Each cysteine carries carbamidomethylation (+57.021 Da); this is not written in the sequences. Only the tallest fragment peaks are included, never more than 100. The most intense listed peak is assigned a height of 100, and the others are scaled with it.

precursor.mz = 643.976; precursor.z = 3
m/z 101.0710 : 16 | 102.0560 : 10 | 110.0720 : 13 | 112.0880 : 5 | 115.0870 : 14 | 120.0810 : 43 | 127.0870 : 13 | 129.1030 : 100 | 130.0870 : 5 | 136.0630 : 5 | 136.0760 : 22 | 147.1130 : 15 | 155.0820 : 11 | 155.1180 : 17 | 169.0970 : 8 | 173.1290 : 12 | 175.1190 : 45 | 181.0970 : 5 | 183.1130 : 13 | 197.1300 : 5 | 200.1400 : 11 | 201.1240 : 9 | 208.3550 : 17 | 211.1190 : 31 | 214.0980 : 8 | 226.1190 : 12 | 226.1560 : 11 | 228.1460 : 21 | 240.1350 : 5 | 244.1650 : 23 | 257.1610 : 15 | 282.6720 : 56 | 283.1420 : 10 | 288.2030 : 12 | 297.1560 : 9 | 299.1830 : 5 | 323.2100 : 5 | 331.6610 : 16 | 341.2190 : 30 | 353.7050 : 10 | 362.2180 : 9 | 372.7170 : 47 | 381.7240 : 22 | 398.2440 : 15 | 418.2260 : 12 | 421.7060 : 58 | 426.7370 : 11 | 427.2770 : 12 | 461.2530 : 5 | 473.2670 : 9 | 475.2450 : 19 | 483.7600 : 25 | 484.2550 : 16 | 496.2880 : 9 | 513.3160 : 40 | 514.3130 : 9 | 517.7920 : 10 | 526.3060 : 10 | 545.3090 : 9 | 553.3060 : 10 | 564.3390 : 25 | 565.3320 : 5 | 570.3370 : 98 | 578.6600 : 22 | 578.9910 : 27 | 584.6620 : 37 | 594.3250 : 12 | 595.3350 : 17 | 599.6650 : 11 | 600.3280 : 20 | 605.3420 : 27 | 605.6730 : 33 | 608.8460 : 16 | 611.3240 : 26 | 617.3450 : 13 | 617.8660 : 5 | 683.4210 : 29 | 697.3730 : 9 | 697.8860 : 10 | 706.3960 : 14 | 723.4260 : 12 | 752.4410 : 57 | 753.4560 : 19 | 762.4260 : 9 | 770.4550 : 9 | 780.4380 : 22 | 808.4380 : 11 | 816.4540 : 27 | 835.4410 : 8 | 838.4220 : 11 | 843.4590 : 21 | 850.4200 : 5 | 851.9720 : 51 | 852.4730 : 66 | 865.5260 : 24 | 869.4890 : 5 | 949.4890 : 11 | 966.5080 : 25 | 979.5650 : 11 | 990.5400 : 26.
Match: ARPRT(ph)PT(ph)PGKYFGPPK - fairly high, 95%
Modifications: phosphorylation on T5 and phosphorylation on T7 | Formula: C82H130N24O26P2 | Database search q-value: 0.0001 | Protein match: RRM domain-containing protein (NCU04164, V5IPH9) | Organism: Neurospora crassa | Residues the ladder does not order: A1-R2, P3-T5, P6-T7, P8-Y11
Peak assignments:
mz,ion
129.1030,y1-H2O
421.7060,b7-H3PO4²⁺
282.6720,b5-H3PO4²⁺
120.0810,immonium F
211.1190,b2-NH3
341.2190,y3
990.5400,y9
611.3240,prec-H3PO4³⁺
564.3390,b5-H3PO4
244.1650,y2
136.0760,immonium Y
228.1460,b2
331.6610,b5²⁺
398.2440,y4
147.1130,y1
226.1560,y2-H2O
545.3090,y5
323.2100,y3-H2O
112.0880,immonium R-NH3
130.0870,y1-NH3

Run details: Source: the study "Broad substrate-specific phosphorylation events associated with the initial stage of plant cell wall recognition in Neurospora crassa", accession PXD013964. The sample was obtained from Neurospora crassa. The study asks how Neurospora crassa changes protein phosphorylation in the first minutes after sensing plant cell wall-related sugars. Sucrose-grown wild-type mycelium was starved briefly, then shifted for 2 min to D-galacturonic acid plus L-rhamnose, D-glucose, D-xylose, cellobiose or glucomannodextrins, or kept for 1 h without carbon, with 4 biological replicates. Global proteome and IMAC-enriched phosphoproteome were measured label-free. Enzyme used for proteolysis: trypsin. Spectra from Q Exactive.